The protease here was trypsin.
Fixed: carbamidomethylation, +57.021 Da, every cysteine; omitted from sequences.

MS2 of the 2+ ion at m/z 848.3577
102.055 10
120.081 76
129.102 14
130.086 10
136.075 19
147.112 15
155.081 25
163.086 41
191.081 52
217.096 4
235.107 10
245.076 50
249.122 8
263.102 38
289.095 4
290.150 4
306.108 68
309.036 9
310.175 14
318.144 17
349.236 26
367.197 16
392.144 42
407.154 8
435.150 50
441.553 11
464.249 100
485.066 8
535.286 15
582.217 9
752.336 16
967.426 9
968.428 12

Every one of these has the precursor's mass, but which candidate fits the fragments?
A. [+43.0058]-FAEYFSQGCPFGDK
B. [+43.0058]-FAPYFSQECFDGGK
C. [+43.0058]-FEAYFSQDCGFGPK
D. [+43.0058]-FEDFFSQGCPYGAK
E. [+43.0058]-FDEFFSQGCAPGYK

Choose E, [+43.0058]-FDEFFSQGCAPGYK. Matching the b and y ions to the spectrum gives 2 for A, 2 for B, 2 for C, 7 for D and 11 for E.

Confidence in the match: probable
Ions assigned: 147.11 is y1 | 310.18 is y2 | 367.20 is y3 | 464.25 is y4 | 535.29 is y5 | 752.34 is y7 | 967.43 is y9 | 191.08 is b1 | 306.11 is b2 | 435.15 is b3 | 582.22 is b4 | 129.10 is y1-H2O | 130.09 is y1-NH3 | 163.09 is a1 | 407.15 is a3 | 155.08 is PG internal | 217.10 is FS-H2O internal | 235.11 is FS internal | 245.08 is DE internal | 289.10 is GCA internal | 318.14 is PGY internal | 392.14 is DEF internal | 102.06 is imm. E | 120.08 is imm. F | 136.08 is imm. Y